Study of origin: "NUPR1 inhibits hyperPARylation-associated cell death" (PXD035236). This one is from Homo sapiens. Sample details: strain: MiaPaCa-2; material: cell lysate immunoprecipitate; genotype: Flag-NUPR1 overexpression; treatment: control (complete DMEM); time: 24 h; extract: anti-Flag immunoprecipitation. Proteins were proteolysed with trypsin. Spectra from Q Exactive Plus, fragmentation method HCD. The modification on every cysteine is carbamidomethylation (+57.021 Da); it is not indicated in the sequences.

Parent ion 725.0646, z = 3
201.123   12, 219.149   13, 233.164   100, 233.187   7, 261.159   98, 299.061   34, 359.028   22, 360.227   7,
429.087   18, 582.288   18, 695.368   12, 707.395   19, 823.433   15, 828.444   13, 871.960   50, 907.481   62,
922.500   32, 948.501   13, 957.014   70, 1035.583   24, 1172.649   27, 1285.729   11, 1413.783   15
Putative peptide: LFVASNQGALHIVQLSGGSFK - high
Modifications: none | Precursor error: +1.3 ppm | Matched intensity: 87% | Cleavages seen: 12 of 20 | Protein: U3 small nucleolar RNA-associated protein 4 homolog (UTP4, Q969X6) | Location: 452-472 | Precursor neutral mass: 2172.172 Da | Residues the ladder does not order: L1-F2, N6-Q7, G8-A9, S16-K21
Fragment ions: int LS (201.12), a(2) (233.16), b(2) (261.16), b(3) (360.23), y(6) (582.29), y(7) (695.37), y(14)^2+ (707.40), y(8) (823.43), y(16)^2+ (828.44), y(17)^2+ (871.96), y(18)^2+ (907.48), y(9) (922.50), y(19)-NH3^2+ (948.50), y(19)^2+ (957.01), y(10) (1035.58), y(11) (1172.65), y(12) (1285.73), y(14) (1413.78)